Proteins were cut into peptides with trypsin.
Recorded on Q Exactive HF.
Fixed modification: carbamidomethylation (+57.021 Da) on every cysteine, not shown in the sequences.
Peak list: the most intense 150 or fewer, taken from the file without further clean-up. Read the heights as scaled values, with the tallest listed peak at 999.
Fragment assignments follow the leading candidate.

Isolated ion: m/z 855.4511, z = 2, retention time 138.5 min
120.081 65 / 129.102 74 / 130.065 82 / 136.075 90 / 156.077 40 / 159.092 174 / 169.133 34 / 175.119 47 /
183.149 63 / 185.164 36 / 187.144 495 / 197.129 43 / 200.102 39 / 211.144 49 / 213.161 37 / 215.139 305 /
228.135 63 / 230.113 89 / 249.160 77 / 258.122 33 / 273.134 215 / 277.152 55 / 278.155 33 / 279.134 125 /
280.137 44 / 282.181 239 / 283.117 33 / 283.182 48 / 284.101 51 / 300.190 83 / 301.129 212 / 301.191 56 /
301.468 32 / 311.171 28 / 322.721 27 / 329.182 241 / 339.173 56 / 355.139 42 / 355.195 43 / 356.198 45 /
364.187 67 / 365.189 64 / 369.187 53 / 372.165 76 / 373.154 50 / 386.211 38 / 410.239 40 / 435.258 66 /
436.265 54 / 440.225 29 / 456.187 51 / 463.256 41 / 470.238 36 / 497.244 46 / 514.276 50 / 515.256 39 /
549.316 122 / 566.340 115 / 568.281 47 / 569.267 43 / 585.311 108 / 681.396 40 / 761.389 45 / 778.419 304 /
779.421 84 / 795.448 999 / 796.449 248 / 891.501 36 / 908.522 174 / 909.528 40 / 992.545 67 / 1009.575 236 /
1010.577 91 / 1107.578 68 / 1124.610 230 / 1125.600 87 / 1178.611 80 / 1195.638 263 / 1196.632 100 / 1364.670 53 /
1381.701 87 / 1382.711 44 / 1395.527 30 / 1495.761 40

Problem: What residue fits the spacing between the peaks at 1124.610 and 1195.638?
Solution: For a gap of 71.028, the match is alanine (A), with residue mass 71.037.

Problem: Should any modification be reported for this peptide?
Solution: Negative.

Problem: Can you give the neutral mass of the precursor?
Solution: First m/z − 1.00728, then × 2: 1708.888 Da.

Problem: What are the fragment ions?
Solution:
- immonium W, 159.09
- int LP-CO, 183.15
- a2, 187.14
- b2-H2O, 197.13
- int AQ, 200.10
- int LP, 211.14
- b2, 215.14
- int LN, 228.14
- y2, 230.11
- int WA, 258.12
- int NW-CO, 273.13
- int PLA, 282.18
- int PLA M+1, 283.18
- int NW, 301.13
- b3-H2O, 311.17
- b3, 329.18
- y3-NH3, 369.19
- int NWA, 372.17
- y3, 386.21
- int PLAQ, 410.24
- b4-H2O, 497.24
- y4, 514.28
- b4, 515.26
- int PLAQR, 566.34
- b5-H2O, 568.28
- b5-NH3, 569.27
- y5, 585.31
- y7-NH3, 778.42
- y7-NH3 M+1, 779.42
- y7, 795.45
- y7 M+1, 796.45
- y8-NH3, 891.50
- y8, 908.52
- y8 M+1, 909.53
- y9-NH3, 992.55
- y9, 1009.58
- y9 M+1, 1010.58
- b10-H2O, 1107.58
- y10, 1124.61
- b10, 1125.60
- b11-H2O, 1178.61
- y11, 1195.64
- y11 M+1, 1196.63
- y12-NH3, 1364.67
- y12, 1381.70
- y12 M+1, 1382.71
- y13, 1495.76

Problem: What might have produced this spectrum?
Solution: {"TLNWADTLPLAQRPN": 0.99}

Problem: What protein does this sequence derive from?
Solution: Hydrolase (PMI0600, B4ESU0, Proteus mirabilis), residues 124 to 138.